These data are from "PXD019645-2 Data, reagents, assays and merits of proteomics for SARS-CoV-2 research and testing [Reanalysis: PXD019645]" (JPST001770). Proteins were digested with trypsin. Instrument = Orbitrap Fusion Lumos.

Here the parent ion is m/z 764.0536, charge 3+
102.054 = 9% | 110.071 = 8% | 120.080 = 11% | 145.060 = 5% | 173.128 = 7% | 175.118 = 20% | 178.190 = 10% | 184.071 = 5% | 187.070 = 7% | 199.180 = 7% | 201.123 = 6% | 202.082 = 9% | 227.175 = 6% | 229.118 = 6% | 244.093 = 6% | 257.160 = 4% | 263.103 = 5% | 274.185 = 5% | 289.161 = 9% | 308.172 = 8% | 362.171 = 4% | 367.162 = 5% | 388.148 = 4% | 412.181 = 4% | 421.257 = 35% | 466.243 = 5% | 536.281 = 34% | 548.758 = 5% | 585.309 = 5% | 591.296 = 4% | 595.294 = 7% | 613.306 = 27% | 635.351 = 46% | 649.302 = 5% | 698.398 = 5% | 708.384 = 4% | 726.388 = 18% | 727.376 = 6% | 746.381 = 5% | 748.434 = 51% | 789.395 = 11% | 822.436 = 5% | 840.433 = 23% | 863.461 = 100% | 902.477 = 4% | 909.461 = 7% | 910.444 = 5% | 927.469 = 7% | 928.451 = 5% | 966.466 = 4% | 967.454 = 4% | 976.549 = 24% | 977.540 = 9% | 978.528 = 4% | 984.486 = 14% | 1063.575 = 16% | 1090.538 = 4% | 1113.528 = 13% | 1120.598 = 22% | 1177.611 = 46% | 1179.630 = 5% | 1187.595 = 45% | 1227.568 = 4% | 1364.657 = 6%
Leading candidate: IGHGTFLNSGEGGSLDLVDFVR
Confidence: 99%
PTMs: none | Calculated mass: 2289.1390 Da | Precursor error: +0.0 ppm | Matched intensity: 82% | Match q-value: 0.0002 | Stretches of unproven order: I1-H3, G4-T5
Peak identities:
102.054 = 9% imm(E) | 110.071 = 8% imm(H) | 120.080 = 11% imm(F) | 145.060 = 5% internal SG | 173.128 = 7% internal SL-CO | 175.118 = 20% y1 | 178.190 = 10% ? | 184.071 = 5% internal NS-H2O | 187.070 = 7% internal GE | 199.180 = 7% ? | 201.123 = 6% internal SL | 202.082 = 9% internal NS | 227.175 = 6% ? | 229.118 = 6% internal LD | 244.093 = 6% internal GEG | 257.160 = 4% y2-NH3 | 263.103 = 5% internal DF | 274.185 = 5% y2 | 289.161 = 9% ? | 308.172 = 8% b3 | 362.171 = 4% internal VDF | 367.162 = 5% ? | 388.148 = 4% internal NSGE | 412.181 = 4% ? | 421.257 = 35% y3 | 466.243 = 5% b5 | 536.281 = 34% y4 | 548.758 = 5% b11-NH3 2+ | 585.309 = 5% a6 | 591.296 = 4% ? | 595.294 = 7% b6-H2O | 613.306 = 27% b6 | 635.351 = 46% y5 | 649.302 = 5% b14-NH3 2+ | 698.398 = 5% a7 | 708.384 = 4% b7-H2O | 726.388 = 18% b7 | 727.376 = 6% ? | 746.381 = 5% ? | 748.434 = 51% y6 | 789.395 = 11% ? | 822.436 = 5% b8-H2O | 840.433 = 23% b8 | 863.461 = 100% y7 | 902.477 = 4% ? | 909.461 = 7% b9-H2O | 910.444 = 5% b9-NH3 | 927.469 = 7% b9 | 928.451 = 5% ? | 966.466 = 4% b10-H2O | 967.454 = 4% b10-NH3 | 976.549 = 24% y8 | 977.540 = 9% ? | 978.528 = 4% ? | 984.486 = 14% b10 | 1063.575 = 16% y9 | 1090.538 = 4% ? | 1113.528 = 13% b11 | 1120.598 = 22% y10 | 1177.611 = 46% y11 | 1179.630 = 5% ? | 1187.595 = 45% ? | 1227.568 = 4% b13 | 1364.657 = 6% ?